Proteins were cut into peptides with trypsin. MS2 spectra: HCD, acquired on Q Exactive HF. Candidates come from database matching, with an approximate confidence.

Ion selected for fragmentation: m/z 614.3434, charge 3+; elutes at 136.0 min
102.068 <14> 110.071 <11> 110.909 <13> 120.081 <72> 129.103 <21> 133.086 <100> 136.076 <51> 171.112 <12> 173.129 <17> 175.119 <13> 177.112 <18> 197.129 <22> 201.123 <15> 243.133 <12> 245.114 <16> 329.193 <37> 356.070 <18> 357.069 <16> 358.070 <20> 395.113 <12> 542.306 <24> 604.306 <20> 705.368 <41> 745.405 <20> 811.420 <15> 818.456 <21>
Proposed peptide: VAESVDLPVILYNVPGR 90%
Modifications: none | Molecular formula: C84H137N21O25 | Precursor mass error: -0.6 ppm | Share of listed intensity explained: 33% | Backbone bonds with an ion: 7 of 16 | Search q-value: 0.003 | Neutral mass: 1840.008 Da
Peak labels:
136.076: immonium Y
705.368: y6
329.193: y3
542.306: y5
818.456: y7
811.420: b8
175.119: y1
171.112: b2